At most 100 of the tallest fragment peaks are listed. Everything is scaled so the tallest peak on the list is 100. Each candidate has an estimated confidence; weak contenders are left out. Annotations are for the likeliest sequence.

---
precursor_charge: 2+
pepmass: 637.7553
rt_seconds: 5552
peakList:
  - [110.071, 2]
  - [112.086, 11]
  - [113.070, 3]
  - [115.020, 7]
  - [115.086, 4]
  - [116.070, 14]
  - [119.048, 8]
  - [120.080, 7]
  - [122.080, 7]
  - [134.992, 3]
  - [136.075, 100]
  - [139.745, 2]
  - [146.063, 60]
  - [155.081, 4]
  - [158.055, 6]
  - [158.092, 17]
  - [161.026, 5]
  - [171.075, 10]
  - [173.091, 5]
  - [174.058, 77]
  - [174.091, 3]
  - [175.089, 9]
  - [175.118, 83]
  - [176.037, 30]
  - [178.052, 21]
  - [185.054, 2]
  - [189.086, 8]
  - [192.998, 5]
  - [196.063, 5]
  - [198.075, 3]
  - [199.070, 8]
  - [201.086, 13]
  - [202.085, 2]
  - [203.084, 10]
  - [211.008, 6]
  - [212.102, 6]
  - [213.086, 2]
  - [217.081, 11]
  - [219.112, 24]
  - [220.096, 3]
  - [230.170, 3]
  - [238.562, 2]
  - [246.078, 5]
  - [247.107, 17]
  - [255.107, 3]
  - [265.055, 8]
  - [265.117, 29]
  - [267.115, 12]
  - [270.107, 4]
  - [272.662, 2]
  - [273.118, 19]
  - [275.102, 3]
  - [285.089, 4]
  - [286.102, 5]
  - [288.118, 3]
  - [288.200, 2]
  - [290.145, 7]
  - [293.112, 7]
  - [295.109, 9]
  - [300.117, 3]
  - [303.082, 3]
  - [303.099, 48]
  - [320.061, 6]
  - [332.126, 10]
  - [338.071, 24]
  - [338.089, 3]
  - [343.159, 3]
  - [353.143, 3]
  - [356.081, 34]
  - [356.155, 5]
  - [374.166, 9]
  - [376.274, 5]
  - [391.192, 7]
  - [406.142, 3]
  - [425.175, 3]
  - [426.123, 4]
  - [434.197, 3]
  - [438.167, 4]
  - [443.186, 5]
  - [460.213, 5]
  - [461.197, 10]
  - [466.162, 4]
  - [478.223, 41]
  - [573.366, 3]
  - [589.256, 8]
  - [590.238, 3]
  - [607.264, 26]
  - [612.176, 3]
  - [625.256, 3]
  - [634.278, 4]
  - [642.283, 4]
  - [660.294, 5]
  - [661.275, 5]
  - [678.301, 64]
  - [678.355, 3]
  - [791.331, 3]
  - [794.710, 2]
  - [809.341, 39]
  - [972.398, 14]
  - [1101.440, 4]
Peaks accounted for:
- y1, 175.118
- y2, 290.145
- y3, 391.192
- y4, 478.223
- y5, 607.264
- y6, 678.301
- y7, 809.341
- y8, 972.398
- y9, 1101.440
- b1, 174.058
- b2, 303.099
- b3, 466.162
- y1-NH3, 158.092
- y2-NH3, 273.118
- y3-NH3, 374.166
- y4-H2O, 460.213
- y4-NH3, 461.197
- y5-H2O, 589.256
- y5-NH3, 590.238
- y6-H2O, 660.294
- y6-NH3, 661.275
- y7-H2O, 791.331
- b2-H2O, 285.089
- a1, 146.063
- a2, 275.102
- a3, 438.167
- internal ST-H2O, 171.075
- internal AE-CO, 173.091
- internal MA-CO, 175.089
- internal ST, 189.086
- internal ES-H2O, 199.070
- internal AE, 201.086
- internal MA, 203.084
- internal ES, 217.081
- internal EY-CO, 265.117
- internal YM-CO, 267.115
- internal AES-H2O, 270.107
- internal AES, 288.118
- internal EY, 293.112
- internal YM, 295.109
- internal MAE, 332.126
- R-NH3 immonium, 112.086
- Y immonium, 136.075
Sequences that fit:
1) [+42.0106]-MEYMAESTDR 99%
Modifications: acetylation on the N-terminus | Molecular formula: C51H79N13O21S2 | Calculated monoisotopic mass: 1273.4955 Da | Bonds covered: 9 of 9 | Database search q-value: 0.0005 | Protein: 60S ribosomal export protein NMD3 (NMD3, Q96D46) | Protein positions: 1-10 | Species: Homo sapiens | Neutral mass: 1273.496 Da | Stretches of unproven order: none

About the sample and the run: The biological material was derived from Homo sapiens. The protein sample was treated with trypsin for digestion. The data come from Q Exactive.